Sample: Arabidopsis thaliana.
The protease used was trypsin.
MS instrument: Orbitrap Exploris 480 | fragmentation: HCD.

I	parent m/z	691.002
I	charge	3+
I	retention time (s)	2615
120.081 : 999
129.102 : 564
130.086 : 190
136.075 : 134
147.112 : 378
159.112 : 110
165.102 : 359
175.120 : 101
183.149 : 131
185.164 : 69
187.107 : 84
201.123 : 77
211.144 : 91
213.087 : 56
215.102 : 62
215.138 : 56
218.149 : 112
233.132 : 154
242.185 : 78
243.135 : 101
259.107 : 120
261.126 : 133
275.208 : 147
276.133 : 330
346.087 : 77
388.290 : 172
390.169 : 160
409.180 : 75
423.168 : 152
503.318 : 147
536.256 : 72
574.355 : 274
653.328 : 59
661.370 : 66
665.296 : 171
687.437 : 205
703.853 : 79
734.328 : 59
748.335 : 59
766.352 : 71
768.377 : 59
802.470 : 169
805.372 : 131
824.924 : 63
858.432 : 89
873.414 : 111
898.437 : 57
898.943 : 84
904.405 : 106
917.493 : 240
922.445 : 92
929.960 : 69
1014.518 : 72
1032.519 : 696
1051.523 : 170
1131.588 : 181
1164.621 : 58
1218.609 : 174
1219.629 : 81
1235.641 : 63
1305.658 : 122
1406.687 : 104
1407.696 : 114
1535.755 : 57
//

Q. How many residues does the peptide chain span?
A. Length: 18 residues.

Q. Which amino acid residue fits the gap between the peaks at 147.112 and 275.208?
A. The observed gap, 128.096, agrees with the residue mass of lysine (K), 128.095.

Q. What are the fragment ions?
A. 147.112 = y1 | 275.208 = y2 | 388.290 = y3 | 503.318 = y4 | 574.355 = y5 | 687.437 = y6 | 802.470 = y7 | 917.493 = y8 | 1032.519 = y9 | 1131.588 = y10 | 1218.609 = y11 | 1305.658 = y12 | 653.328 = y12(2+) | 1406.687 = y13 | 703.853 = y13(2+) | 1535.755 = y14 | 768.377 = y14(2+) | 824.924 = y15(2+) | 898.437 = y16(2+) | 276.133 = b2 | 423.168 = b3 | 536.256 = b4 | 665.296 = b5 | 766.352 = b6 | 129.102 = y1-H2O | 130.086 = y1-NH3 | 1014.518 = y9-H2O | 259.107 = b2-NH3 | 748.335 = b6-H2O | 159.112 = int(SV-CO) | 187.107 = int(SV) | 215.102 = int(VD) | 215.138 = int(LE-CO) | 233.132 = int(M(+15.99)L-CO) | 242.185 = int(LK) | 243.135 = int(LE) | 261.126 = int(M(+15.99)L) | 346.087 = int(DDD) | 390.169 = int(M(+15.99)LE) | 120.081 = immonium F | 898.943 = y16(2+) M+1 | 1407.696 = y13 M+1

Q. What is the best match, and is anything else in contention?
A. FQM(+15.99)LETSSVDDDLADLKK (99%)

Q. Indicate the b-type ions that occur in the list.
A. b2, b3, b4, b5 and b6.